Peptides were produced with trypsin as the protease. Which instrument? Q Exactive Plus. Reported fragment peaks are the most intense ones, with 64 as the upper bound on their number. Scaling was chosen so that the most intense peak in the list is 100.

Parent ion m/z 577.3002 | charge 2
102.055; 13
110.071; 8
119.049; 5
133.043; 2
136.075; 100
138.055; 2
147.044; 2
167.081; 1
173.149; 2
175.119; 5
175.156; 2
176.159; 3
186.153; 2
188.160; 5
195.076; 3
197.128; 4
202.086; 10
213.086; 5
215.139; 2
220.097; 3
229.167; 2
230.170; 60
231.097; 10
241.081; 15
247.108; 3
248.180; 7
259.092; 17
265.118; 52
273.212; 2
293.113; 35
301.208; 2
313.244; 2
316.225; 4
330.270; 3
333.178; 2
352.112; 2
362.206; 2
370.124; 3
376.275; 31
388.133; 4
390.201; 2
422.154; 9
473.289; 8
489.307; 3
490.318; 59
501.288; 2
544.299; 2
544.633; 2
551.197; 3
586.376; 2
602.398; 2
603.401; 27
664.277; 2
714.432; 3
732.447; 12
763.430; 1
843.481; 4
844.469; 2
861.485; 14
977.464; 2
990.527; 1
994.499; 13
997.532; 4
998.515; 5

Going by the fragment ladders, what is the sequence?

Neutral precursor mass: 1152.586 Da, from m/z 577.3002 at charge 2+.

Stepping through the y ions from the C-terminus, beginning from water plus a proton (19.018):
y1 376.275: +357.257 = K(+229.16)
y2 490.318: +114.043 = N
y3 603.401: +113.083 = L/I
y4 732.447: +129.046 = E
y5 861.485: +129.038 = E
y6 990.527: +129.042 = E
Gap between the last y ion and the whole peptide (MH+): 163.07 = Y

b ions, from the N-terminus, starting at a proton (1.007):
b2 293.113: +292.106 = a gap consistent with E + Y
b3 422.154: +129.041 = E
b4 551.197: +129.043 = E
b5 664.277: +113.080 = L/I
The whole peptide (MH+ - H2O) lies 471.31 above the last b ion, matching a gap consistent with K(+229.16) + N

The matched peptide reads YEEEINK(tmt) and has a calculated mass of 1152.587 Da. The ladders do not distinguish L from I.

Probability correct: 0.99
Fragment ions: 102.06 is immonium E, 136.08 is immonium Y, 230.17 is intact tag, 231.10 is EE-28 internal, 241.08 is EE-18 internal, 259.09 is EE internal, 265.12 is a(2), 293.11 is b(2), 370.12 is EEE-18 internal, 376.28 is y(1), 388.13 is EEE internal, 422.15 is b(3), 473.29 is y(2)-17, 490.32 is y(2), 551.20 is b(4), 586.38 is y(3)-17, 603.40 is y(3), 664.28 is b(5), 714.43 is y(4)-18, 732.45 is y(4), 843.48 is y(5)-18, 861.49 is y(5), 990.53 is y(6)